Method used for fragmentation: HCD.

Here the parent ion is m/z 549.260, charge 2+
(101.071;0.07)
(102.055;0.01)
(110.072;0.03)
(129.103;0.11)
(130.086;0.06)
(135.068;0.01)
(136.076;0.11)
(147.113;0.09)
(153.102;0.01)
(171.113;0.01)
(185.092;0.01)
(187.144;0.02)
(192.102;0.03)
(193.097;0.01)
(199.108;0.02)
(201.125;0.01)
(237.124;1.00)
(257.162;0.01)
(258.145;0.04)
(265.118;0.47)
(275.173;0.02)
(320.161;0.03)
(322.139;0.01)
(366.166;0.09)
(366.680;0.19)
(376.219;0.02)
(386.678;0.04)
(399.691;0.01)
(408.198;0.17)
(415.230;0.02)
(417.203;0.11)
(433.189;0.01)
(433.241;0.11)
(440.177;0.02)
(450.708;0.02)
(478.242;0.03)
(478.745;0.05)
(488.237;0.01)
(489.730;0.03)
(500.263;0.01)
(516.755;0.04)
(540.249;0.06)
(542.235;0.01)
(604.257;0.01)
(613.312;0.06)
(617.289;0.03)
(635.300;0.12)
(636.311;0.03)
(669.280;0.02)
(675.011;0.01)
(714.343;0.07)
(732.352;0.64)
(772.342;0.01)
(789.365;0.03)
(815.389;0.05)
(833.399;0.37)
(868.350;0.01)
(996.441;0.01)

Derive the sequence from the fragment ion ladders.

Precursor m/z 549.260, charge 2+, neutral mass 1096.505 Da.

y fragments, read from the C-terminus, starting with one water and one proton (19.018):
y1 147.113: +128.095 = K
y2 275.173: +128.060 = Q
y3 376.219: +101.046 = T
y4 433.241: +57.022 = G
y6 635.300: +202.059 = a gap (could be A + M, or D + S, in either order)
y7 732.352: +97.052 = P
y8 833.399: +101.047 = T
Difference between MH+ and the last y ion: 264.11 = a gap (could be T + Y, in either order)

Beginning at a proton (1.007), read the b ions from the N-terminus:
b2 265.118: +264.111 = a gap (could be T + Y, in either order)
b3 366.166: +101.048 = T

So far the sequence reads <gap 264.111>TP<gap 202.059>GTQK, with masses in place of the unread parts.

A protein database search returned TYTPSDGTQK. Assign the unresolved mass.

- TY: calculated 264.111, observed 264.111
- SD: calculated 202.059, observed 202.059
Calculated mass 1096.504 Da; observed 1096.505 Da.

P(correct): 99%
Marked peaks: {"y1": 147.113, "y2": 275.173, "y3": 376.219, "y4": 433.241, "y6": 635.300, "y7": 732.352, "y7^2": 366.680, "y8": 833.399, "y8^2": 417.203, "b2": 265.118, "b3": 366.166, "y1-H2O": 129.103, "y1-NH3": 130.086, "y2-H2O": 257.162, "y2-NH3": 258.145, "y4-H2O": 415.230, "y6-H2O": 617.289, "y7-H2O": 714.343, "y8-H2O": 815.389, "y8-H2O^2": 408.198, "y9-H2O^2": 489.730, "a2": 237.124, "parent-H2O^2": 540.249, "int. TP-CO": 171.113, "int. PS": 185.092, "int. TP": 199.108, "imm. Q": 101.071, "imm. Y": 136.076}